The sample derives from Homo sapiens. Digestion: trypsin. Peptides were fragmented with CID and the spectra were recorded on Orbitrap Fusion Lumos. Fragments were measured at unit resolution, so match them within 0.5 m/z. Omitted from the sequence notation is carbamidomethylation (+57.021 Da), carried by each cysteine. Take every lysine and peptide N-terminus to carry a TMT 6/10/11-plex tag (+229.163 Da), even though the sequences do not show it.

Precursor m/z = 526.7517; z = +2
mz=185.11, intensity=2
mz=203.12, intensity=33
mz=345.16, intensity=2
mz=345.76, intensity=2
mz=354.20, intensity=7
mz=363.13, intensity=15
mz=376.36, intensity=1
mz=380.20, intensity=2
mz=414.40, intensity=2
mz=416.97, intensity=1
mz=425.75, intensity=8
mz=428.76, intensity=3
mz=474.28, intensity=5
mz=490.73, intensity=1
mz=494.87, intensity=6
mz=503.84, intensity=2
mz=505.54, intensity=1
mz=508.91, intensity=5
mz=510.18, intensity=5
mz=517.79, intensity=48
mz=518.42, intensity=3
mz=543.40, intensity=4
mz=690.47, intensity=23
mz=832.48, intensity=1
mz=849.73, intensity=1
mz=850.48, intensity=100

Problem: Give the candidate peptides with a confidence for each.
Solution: ALEM(ox)CPS
Estimated probability: 0.99
Also possible: nothing close

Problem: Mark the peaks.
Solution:
185.11	y2-H2O
203.12	y2
345.16	y3-H2O
363.13	y3
414.40	b2
510.18	y4
517.79	precursor-H2O++
543.40	b3
690.47	b4
832.48	b5-H2O
850.48	b5

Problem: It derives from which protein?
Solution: Tetratricopeptide repeat protein 1 (TTC1, Q99614), residues 142 to 148.

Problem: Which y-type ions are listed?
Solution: y2, y3 and y4.

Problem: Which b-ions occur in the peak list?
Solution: b2, b3, b4 and b5.

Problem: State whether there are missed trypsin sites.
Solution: Missed sites: 0.